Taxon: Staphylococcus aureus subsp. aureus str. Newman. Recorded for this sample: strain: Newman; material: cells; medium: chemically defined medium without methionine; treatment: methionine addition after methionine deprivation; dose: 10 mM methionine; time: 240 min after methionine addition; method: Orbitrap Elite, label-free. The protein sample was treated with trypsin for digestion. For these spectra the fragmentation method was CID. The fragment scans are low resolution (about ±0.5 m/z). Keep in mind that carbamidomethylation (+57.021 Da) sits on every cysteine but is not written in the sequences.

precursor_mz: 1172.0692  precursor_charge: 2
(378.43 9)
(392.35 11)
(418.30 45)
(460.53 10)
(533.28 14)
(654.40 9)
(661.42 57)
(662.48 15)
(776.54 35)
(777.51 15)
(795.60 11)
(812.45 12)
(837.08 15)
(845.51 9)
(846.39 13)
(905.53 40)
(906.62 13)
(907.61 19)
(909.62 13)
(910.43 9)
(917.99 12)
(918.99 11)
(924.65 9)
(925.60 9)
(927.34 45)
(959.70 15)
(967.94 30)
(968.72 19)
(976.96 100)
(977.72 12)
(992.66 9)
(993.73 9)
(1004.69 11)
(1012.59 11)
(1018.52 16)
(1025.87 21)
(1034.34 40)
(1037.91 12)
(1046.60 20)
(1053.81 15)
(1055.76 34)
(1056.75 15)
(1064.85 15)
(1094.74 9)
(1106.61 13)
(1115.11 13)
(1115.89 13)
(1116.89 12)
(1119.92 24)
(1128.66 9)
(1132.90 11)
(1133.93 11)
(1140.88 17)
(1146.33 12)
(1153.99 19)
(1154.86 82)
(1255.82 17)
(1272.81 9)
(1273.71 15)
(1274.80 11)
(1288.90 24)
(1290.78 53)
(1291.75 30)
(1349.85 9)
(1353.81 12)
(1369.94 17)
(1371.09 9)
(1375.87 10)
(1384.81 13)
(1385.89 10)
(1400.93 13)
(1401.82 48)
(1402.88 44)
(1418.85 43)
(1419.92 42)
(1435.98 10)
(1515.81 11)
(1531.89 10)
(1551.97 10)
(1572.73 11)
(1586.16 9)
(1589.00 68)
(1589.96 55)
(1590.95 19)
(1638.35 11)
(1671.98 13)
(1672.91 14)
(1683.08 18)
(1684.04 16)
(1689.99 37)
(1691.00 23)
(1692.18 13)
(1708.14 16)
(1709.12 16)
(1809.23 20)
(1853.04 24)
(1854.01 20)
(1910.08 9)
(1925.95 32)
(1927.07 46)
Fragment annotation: 418.30 is y_3 +GWR; 533.28 is y_4 +N[Deamidated]; 661.42 is y_5 +K; 776.54 is y_6 +D; 905.53 is y_7 +E; 1018.52 is y_8 +L; 1290.78 is y_11 +NGT; 1418.85 is y_12 +Q; 1531.89 is y_13 +I; 1589.00 is y_14 +G; 1689.99 is y_15 +T; 1853.04 is y_16 +Y; 927.34 is y_16(2+); 976.96 is y_17(2+) +V; 1034.34 is y_18(2+) +D; 392.35 is b_3 +LYD; 654.40 is b_5 +VY; 812.45 is b_7 +TG; 925.60 is b_8 +I; 1053.81 is b_9 +Q; 1683.08 is b_15; 1925.95 is b_17 +KN[Deamidated]; 1273.71 is y_11-NH3; 1401.82 is y_12-NH3; 1671.98 is y_15-H2O; 907.61 is b_8-H2O; 662.48 is y_5 M+1; 777.51 is y_6 M+1; 906.62 is y_7 M+1; 1274.80 is y_11-NH3 M+1; 1291.75 is y_11 M+1; 1402.88 is y_12-NH3 M+1; 1419.92 is y_12 M+1; 1589.96 is y_14 M+1; 1684.04 is b_15 M+1; 1691.00 is y_15 M+1; 1854.01 is y_16 M+1; 1927.07 is b_17 M+1
Best candidate: LYDVYTGIQNGTLEDKN[Deamidated]GWR - near certain
Calculated monoisotopic mass: 2342.1179 Da | Matched intensity: 56% | Bond coverage: 14 of 19 | Protein: Probable branched-chain-amino-acid aminotransferase (ilvE, P63512) | Protein positions: 333-352 | Order taken from the database: L1-Y2, N10-T12, G18-R20